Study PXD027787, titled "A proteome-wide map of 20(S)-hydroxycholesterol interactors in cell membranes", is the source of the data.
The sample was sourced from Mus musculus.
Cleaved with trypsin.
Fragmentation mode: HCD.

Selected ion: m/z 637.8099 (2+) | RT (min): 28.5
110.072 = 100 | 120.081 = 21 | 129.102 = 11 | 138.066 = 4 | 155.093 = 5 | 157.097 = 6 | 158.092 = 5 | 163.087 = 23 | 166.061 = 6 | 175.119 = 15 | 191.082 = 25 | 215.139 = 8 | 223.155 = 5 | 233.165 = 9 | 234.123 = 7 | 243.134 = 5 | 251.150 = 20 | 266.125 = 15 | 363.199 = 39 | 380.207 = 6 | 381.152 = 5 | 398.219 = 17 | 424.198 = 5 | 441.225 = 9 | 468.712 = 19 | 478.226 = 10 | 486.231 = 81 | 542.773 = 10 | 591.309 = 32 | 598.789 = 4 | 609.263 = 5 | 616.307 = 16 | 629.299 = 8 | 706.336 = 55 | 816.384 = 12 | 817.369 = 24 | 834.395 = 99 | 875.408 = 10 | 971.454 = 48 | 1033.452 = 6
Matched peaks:
175.119	y1
363.199	y3
478.226	y4
591.309	y5
706.336	y6
834.395	y7
971.454	y8
486.231	y8²⁺
542.773	y9²⁺
191.082	b1
441.225	b3
158.092	y1-NH3
816.384	y7-H2O
817.369	y7-NH3
163.087	a1
629.299	precursor-NH3²⁺
223.155	int LH-CO
251.150	int LH
266.125	int HQ
381.152	int HQD
110.072	Imm-H
120.081	Imm-F
Suggested sequence: (+43.01)-FLHQDIDSTR
Posterior probability: 0.90
PTMs: carbamylation on the N-terminus; Theoretical neutral mass: 1273.6051 Da; Precursor mass error: +0.1 ppm; Intensity explained: 82%; Bonds covered: 8 of 9; Source protein: Cation-independent mannose-6-phosphate receptor (Igf2r, Q07113); Protein positions: 1046-1055; Protein's organism: Mus musculus